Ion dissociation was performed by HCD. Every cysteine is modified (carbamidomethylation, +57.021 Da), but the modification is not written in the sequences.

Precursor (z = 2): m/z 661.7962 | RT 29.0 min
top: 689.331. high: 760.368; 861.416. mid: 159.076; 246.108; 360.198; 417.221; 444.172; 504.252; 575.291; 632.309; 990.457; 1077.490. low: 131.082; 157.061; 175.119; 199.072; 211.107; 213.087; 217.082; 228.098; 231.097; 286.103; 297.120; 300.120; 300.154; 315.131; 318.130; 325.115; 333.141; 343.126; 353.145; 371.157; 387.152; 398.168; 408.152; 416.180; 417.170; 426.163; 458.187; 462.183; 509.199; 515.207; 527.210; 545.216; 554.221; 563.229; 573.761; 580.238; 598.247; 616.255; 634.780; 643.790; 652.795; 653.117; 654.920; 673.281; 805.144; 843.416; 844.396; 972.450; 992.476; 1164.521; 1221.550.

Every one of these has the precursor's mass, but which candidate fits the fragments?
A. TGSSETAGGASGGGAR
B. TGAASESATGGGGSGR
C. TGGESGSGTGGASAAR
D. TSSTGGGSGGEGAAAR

A, that is, TGSSETAGGASGGGAR.

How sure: 0.99
Interpreted peaks: 175.119 is y1; 360.198 is y4; 417.221 is y5; 504.252 is y6; 575.291 is y7; 632.309 is y8; 689.331 is y9; 760.368 is y10; 861.416 is y11; 990.457 is y12; 1077.490 is y13; 1164.521 is y14; 1221.550 is y15; 159.076 is b2; 246.108 is b3; 333.141 is b4; 462.183 is b5; 563.229 is b6; 844.396 is y11-NH3; 972.450 is y12-H2O; 573.761 is y14-H2O++; 228.098 is b3-H2O; 315.131 is b4-H2O; 444.172 is b5-H2O; 545.216 is b6-H2O; 616.255 is b7-H2O; 673.281 is b8-H2O; 131.082 is a2; 652.795 is precursor-H2O++; 199.072 is int SE-H2O; 213.087 is int ET-H2O; 217.082 is int SE; 231.097 is int ET; 300.120 is int SET-H2O; 318.130 is int SET